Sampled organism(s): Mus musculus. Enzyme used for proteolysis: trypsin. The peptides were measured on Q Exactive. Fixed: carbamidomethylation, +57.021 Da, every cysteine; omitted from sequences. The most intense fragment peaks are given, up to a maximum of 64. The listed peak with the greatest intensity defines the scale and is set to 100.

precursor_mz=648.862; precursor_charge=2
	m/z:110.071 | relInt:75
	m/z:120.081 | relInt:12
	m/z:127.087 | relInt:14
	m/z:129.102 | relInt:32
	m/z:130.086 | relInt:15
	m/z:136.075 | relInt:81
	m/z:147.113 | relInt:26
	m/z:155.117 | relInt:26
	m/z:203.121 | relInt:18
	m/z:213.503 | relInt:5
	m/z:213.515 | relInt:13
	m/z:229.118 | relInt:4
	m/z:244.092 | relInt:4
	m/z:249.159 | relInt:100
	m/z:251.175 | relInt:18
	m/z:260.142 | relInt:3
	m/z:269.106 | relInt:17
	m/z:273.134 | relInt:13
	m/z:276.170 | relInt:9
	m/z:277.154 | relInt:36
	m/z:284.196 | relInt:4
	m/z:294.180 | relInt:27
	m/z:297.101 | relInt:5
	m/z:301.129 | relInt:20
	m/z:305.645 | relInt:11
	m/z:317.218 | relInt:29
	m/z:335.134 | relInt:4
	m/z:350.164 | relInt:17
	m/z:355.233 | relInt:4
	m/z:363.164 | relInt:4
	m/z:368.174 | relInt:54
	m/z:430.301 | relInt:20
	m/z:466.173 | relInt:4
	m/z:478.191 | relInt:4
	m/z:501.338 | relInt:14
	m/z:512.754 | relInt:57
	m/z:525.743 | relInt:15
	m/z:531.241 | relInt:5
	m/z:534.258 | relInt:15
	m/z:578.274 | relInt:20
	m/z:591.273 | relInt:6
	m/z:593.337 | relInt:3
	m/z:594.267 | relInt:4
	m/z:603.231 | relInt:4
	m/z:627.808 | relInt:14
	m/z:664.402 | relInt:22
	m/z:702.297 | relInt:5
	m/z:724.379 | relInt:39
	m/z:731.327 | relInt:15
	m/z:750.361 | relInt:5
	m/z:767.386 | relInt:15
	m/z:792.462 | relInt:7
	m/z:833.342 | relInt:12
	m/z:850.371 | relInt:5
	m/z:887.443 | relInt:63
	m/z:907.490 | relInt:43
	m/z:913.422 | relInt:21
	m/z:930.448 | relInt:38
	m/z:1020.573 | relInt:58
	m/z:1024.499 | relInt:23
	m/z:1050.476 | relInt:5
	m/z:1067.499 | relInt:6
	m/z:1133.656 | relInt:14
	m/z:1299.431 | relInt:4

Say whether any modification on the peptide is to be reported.
Yes, namely acetylation on K9.

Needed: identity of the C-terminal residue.
K = lysine.

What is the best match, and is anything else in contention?
YLLDQYALK(ac)K
ID confidence: 99%

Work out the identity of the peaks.
147.113 = y1, 317.218 = y2, 430.301 = y3, 501.338 = y4, 664.402 = y5, 792.462 = y6, 907.490 = y7, 1020.573 = y8, 1133.656 = y9, 277.154 = b2, 129.102 = y1-H2O, 130.086 = y1-NH3, 249.159 = a2, 355.233 = internal ALK(ac), 363.164 = internal QYA, 478.191 = internal DQYA, 136.075 = imm Y

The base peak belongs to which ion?
m/z 249.159 is assigned as a2, that is, the first 2 residues (YL), charge 1+, minus CO.

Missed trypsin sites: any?
No site was missed.

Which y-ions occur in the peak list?
y1, y2, y3, y4, y5, y6, y7, y8 and y9.

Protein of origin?
Myomesin 2 (Myom2, Q14BI5), residues 27 to 36.